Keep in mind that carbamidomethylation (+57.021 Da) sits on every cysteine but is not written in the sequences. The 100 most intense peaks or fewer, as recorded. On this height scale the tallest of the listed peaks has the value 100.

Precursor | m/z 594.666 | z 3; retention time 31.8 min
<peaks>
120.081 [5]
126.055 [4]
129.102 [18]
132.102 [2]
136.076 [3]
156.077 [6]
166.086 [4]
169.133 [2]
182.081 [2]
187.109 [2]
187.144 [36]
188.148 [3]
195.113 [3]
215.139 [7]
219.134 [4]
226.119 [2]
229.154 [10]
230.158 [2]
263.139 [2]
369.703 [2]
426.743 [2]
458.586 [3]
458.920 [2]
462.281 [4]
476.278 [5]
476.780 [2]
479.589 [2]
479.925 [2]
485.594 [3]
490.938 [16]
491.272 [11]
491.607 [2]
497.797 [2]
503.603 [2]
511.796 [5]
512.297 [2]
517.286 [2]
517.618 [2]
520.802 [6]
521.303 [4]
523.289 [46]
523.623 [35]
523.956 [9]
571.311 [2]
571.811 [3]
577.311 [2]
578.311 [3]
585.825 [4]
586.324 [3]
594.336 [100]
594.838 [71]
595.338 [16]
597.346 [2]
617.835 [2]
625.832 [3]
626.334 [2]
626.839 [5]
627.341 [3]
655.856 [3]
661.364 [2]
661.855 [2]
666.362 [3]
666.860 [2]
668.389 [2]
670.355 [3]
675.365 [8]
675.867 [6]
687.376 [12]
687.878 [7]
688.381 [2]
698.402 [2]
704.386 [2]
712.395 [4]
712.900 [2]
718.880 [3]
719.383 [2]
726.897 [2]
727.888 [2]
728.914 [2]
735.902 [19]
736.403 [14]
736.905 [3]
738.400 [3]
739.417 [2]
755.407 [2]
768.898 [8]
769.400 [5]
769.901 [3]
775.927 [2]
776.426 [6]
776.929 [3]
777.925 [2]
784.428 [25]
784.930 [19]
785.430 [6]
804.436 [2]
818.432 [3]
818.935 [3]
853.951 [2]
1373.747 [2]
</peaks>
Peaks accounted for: 523.289 [y14+++] | 187.144 [a2] | 523.623 [y14+++ isotope] | 784.428 [y14++] | 735.902 [y13++] | 784.930 [y14++ isotope] | 490.938 [y13+++] | 736.403 [y13++ isotope] | 687.376 [y12++] | 491.272 [y13+++ isotope] | 523.956 [y14+++ 2nd isotope] | 687.878 [y12++ isotope] | 215.139 [b2] | 785.430 [y14++ 2nd isotope] | 219.134 [y2] | 736.905 [y13++ 2nd isotope] | 188.148 [a2 isotope] | 132.102 [y1] | 491.607 [y13+++ 2nd isotope] | 1373.747 [y12] | 688.381 [y12++ 2nd isotope] | 726.897 [y13-H2O++]
Hits: {"TIPPPKEQMAKDKVSL": 0.90}
Modifications: none; Monoisotopic mass: 1780.9757 Da; Intensity explained: 39%; Bonds covered: 5 of 15; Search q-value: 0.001

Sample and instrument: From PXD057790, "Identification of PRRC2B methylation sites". The material is from Homo sapiens. Anti-HA immunoprecipitation from HEK 293T cells; S-trap digestion with chymotrypsin, reduction and alkylation, Oasis HLB cleanup; nanoAcquity nanoLC on Q Exactive Plus, DDA Top10; Proteome Discoverer search for arginine methylation. Experimental condition: strain: HEK 293T; extract: chymotrypsin digest. The peptides result from digestion with chymotrypsin. Fragmentation: HCD.